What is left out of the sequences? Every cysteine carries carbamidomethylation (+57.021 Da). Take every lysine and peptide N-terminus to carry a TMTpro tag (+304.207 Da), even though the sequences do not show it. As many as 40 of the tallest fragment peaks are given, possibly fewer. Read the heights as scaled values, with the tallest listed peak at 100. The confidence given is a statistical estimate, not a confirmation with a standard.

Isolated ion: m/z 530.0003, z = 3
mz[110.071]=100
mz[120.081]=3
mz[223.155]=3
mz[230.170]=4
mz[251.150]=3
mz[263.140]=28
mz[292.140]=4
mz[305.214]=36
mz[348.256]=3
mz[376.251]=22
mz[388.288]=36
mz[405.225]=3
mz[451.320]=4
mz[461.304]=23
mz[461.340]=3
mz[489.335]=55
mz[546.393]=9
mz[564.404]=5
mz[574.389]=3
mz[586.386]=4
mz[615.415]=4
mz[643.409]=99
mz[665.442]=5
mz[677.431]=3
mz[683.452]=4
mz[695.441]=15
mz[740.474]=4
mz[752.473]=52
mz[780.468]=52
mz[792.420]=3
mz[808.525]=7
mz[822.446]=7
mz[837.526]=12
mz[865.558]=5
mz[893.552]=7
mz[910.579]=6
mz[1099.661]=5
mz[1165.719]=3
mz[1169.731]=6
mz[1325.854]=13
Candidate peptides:
* ALPGHLKPF, probability 0.99
Mods: only the fixed ones
Calculated mass: 1586.9794 Da
Error: -0.2 ppm
Cleavages seen: 7 of 8
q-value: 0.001
Source protein: Glutathione S-transferase P (Gstp1, P04906)
Neutral mass: 1586.979 Da
Termini: one end was not made by the enzyme
Marked peaks: imm H = 110.071, imm F = 120.081, int HL-CO = 223.155, int HL = 251.150, y2 = 263.140, int PGH = 292.140, tag ion = 305.214, a1 = 348.256, b1 = 376.251, int LPGH = 405.225, a2 = 461.340, b2 = 489.335, int LK = 546.393, b3 = 586.386, a4 = 615.415, b4 = 643.409, y3-H2O = 677.431, int HLK = 683.452, y3 = 695.441, int GHLK = 740.474, a5 = 752.473, b5 = 780.468, y4 = 808.525, int PGHLK = 837.526, a6 = 865.558, b6 = 893.552, y7 = 1099.661, b7 = 1325.854

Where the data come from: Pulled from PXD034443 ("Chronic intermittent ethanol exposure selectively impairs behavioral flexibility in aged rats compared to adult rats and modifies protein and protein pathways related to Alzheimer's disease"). Source organism: Rattus norvegicus. Sample conditions: material: hippocampus; time: young adult (8 weeks old at start); tmt mix: ethanol gavage and water gavage rats; fraction: 19. Proteins were proteolysed with trypsin. Instrument = Q Exactive HF.